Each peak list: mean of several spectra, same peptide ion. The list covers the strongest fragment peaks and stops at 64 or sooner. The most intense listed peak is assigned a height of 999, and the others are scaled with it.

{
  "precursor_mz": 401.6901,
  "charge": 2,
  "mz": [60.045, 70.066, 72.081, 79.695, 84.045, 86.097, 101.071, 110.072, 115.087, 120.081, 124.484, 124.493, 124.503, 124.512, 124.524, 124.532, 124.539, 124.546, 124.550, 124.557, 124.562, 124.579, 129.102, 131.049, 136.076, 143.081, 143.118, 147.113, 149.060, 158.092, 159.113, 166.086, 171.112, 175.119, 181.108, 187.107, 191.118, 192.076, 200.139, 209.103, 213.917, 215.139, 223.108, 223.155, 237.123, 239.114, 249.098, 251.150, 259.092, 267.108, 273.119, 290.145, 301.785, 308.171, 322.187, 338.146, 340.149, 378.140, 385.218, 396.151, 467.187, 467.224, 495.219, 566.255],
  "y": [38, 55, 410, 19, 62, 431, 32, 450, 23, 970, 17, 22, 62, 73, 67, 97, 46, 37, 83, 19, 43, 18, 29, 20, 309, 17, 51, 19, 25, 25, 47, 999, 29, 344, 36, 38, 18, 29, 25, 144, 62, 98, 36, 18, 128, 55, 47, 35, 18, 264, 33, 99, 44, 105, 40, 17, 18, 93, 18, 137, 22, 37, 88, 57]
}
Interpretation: HEEVAAF
Assignment confidence: 98%
Formula: C36H51N9O12; Monoisotopic mass: 801.3657 Da; Intensity explained: 59%; Protein match: Pyruvate dehydrogenase [ubiquinone] (poxB, P07003); Location: 49-55; Organism: Escherichia coli
Ions assigned: 166.086 -> y1+ +F; 237.123 -> y2+ +A; 267.108 -> b2+ +HE; 396.151 -> b3+ +E; 495.219 -> b4+ +V; 566.255 -> b5+ +A; 290.145 -> y3-H2O+; 249.098 -> b2-H2O+; 378.140 -> b3-H2O+; 239.114 -> a2+; 467.224 -> a4+; 115.087 -> internal AA-CO; 143.081 -> internal AA; 143.118 -> internal VA-CO; 171.112 -> internal VA; 259.092 -> internal EE; 72.081 -> immonium V; 84.045 -> immonium E-H2O; 110.072 -> immonium H; 120.081 -> immonium F

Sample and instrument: Sample organism: Escherichia coli. The spectra were recorded with HCD fragmentation.